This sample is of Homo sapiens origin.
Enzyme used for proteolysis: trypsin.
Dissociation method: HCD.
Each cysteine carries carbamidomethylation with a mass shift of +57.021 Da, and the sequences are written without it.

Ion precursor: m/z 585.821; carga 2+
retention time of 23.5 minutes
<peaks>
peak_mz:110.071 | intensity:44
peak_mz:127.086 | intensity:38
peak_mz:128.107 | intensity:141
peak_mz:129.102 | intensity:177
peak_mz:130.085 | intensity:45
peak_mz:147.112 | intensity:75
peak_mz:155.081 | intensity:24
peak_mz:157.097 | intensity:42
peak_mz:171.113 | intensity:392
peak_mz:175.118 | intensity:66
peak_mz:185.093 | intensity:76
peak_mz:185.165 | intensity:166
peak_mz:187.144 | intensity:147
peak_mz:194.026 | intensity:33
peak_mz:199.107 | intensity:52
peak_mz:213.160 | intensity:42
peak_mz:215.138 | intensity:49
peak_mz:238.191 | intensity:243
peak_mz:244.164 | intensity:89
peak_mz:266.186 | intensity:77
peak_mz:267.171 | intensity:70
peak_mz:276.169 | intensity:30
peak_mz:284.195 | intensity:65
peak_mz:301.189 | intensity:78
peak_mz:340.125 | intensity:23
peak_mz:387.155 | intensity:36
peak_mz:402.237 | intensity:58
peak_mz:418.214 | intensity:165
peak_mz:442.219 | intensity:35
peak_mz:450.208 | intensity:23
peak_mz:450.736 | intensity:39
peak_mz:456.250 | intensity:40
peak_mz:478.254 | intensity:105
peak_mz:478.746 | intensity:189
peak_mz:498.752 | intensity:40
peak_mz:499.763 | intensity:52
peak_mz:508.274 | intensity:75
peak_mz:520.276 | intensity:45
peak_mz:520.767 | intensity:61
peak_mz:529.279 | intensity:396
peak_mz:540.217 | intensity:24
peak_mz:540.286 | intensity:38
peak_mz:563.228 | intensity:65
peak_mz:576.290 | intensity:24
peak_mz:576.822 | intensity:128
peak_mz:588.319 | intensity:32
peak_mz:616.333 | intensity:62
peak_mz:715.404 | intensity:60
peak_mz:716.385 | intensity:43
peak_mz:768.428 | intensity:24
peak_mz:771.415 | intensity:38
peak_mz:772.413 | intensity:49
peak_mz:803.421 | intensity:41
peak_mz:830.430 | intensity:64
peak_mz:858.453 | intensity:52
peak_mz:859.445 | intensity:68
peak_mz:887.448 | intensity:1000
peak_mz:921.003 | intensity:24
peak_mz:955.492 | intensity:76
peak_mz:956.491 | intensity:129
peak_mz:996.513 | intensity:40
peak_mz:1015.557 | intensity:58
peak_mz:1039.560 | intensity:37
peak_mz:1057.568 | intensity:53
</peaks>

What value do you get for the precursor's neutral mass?
In daltons, 1169.627, from (m/z − 1.00728) × 2.

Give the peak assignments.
{"147.112": "y1+", "244.164": "y2+", "301.189": "y3+", "402.237": "y4+", "616.333": "y6+", "715.404": "y7+", "830.430": "y8+", "887.448": "y9+", "1015.557": "y10+", "508.274": "y10++", "284.195": "b2+", "456.250": "b4+", "129.102": "y1-H2O+", "130.085": "y1-NH3+", "499.763": "y10-NH3++", "266.186": "b2-H2O+", "267.171": "b2-NH3+", "128.107": "a1+", "576.822": "precursor-H2O++", "387.155": "internal GDVD"}

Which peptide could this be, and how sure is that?
- [Acetyl]-IKGDVDVTGPK - 98%